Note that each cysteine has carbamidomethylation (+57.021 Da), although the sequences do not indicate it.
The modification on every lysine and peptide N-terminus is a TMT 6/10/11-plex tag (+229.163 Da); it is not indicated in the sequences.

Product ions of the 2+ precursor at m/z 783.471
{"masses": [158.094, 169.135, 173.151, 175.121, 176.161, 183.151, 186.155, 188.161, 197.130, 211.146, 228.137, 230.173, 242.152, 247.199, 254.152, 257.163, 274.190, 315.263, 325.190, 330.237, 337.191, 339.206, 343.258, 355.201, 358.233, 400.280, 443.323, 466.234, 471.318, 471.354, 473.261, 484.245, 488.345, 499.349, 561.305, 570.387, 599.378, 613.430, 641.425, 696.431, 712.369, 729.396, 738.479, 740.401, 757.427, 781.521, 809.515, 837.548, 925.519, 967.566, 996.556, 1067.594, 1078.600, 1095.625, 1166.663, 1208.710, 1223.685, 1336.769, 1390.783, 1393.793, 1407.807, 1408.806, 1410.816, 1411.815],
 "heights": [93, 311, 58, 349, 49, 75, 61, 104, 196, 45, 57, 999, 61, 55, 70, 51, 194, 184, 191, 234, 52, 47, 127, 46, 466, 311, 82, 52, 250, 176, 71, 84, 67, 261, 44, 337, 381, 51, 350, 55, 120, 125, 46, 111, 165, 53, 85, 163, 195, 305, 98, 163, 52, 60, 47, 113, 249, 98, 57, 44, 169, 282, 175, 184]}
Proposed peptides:
  IGVAAPVPVQTER, 99%
Modified residues: only the fixed ones | Cleavages seen: 8 of 12 | Protein match: Cupin 2 conserved barrel domain protein (Dhaf_4381, B8FVI4) | Position in protein: 102-114 | Species: Desulfitobacterium hafniense
Fragment assignments: 158.094 = y1-17; 175.121 = y1; 228.137 = int GVA; 230.173 = whole tag; 242.152 = int VAA; 315.263 = a1; 325.190 = int PVQ; 339.206 = int VAAP; 343.258 = b1; 400.280 = b2; 471.354 = a3; 499.349 = b3; 570.387 = b4; 613.430 = a5; 641.425 = b5; 712.369 = y6-17; 729.396 = y6; 738.479 = b6; 837.548 = b7; 925.519 = y8; 996.556 = y9; 1067.594 = y10; 1166.663 = y11; 1223.685 = y12

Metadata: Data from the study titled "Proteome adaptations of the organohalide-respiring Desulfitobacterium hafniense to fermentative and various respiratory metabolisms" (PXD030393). The analysed material came from Desulfitobacterium hafniense DCB-2. Experimental condition: strain: DCB-2; material: cells; extract: OFF-Gel peptide fraction; fraction: 07. Enzyme: trypsin. The instrument in this experiment was Orbitrap Fusion Lumos; ions were fragmented by HCD.